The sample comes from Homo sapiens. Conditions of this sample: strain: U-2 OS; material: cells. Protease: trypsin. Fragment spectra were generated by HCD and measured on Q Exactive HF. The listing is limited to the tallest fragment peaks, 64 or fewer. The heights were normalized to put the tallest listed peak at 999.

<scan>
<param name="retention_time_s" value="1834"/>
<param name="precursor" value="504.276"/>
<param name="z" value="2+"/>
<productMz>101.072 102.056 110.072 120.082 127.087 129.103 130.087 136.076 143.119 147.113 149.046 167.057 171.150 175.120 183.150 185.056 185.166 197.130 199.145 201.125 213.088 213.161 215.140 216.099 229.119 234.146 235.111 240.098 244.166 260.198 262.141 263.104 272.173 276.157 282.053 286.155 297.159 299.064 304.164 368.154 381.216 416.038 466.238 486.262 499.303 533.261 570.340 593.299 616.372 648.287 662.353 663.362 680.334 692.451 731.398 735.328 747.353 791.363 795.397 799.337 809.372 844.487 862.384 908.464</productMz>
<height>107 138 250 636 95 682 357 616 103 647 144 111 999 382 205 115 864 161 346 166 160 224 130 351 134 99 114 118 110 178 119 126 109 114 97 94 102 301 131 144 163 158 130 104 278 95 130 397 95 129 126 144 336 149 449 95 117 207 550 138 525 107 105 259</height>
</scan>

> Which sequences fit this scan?
1. VLDTIM[Oxidation]ATK 99%

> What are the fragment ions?
185.17 (a2), 129.10 (y1-H2O), 147.11 (y1), 795.40 (y7), 731.40 (y7-CH4SO), 130.09 (y1-NH3), 213.16 (b2), 466.24 (y4), 662.35 (y6-H2O), 844.49 (y8-CH4SO), 616.37 (y6-CH4SO)
Apparently also in the isolation window: FDVDAADEK (2+), giving 263.10 (b2), 276.16 (y2), 533.26 (y5), 648.29 (y6), 747.35 (y7), 862.38 (y8)